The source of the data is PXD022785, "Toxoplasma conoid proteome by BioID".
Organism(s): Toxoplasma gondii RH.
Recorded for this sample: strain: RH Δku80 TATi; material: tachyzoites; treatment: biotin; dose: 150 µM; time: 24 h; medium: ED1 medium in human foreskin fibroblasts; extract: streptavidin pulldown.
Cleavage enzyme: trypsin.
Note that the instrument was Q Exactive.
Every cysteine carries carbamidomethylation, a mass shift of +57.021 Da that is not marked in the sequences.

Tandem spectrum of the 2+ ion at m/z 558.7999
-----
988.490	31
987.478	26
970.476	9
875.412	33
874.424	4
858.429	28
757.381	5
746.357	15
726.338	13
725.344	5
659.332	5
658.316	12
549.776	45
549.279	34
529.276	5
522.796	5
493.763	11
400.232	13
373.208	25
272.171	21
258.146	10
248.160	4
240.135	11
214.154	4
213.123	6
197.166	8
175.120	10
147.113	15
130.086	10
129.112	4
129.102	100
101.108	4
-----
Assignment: KIESPNEATK, probability 99%
Mods: none; Mass error: +2.7 ppm; Bonds covered: 6 of 9; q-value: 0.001; Observed mass: 1115.585 Da
Assigned peaks:
147.11 → y1
248.16 → y2
659.33 → y6
746.36 → y7
875.41 → y8
988.49 → y9
970.48 → b9
129.10 → y1-H2O
130.09 → y1-NH3
101.11 → a1